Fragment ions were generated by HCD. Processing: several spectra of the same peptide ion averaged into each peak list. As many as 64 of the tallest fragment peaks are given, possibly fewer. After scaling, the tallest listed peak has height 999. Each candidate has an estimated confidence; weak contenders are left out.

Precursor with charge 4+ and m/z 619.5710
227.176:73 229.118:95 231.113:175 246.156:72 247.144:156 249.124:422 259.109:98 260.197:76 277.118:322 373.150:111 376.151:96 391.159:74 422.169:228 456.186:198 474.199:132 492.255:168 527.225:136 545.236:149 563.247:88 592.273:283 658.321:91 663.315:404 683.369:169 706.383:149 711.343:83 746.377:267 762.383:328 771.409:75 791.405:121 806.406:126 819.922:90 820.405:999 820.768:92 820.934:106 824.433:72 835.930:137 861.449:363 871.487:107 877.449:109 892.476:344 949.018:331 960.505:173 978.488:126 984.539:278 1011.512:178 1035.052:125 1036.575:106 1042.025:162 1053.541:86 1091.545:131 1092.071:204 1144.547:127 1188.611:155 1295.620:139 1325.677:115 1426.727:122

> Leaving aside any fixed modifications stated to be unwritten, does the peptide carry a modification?
Yes - oxidation on M8 and carbamidomethylation on C20.

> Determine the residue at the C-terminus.
K, that is, lysine.

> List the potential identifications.
1. EFNTAIIM[+15.9949]ITHDLVVVAGIC[+57.0215]DK (95%)

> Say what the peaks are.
[(422.169, "y3"), (592.273, "y5"), (663.315, "y6"), (762.383, "y7"), (861.449, "y8"), (960.505, "y9"), (1188.611, "y11"), (1325.677, "y12"), (1426.727, "y13"), (277.118, "b2"), (391.159, "b3"), (563.247, "b5"), (1091.545, "y20-NH3^2+"), (259.109, "b2-H2O"), (373.150, "b3-H2O"), (474.199, "b4-H2O"), (545.236, "b5-H2O"), (658.321, "b6-H2O"), (771.409, "b7-H2O"), (249.124, "a2")]

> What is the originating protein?
Oligopeptide transport ATP-binding protein OppD (oppD, P76027), residues 217 to 238.

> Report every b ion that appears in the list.
b2, b3 and b5.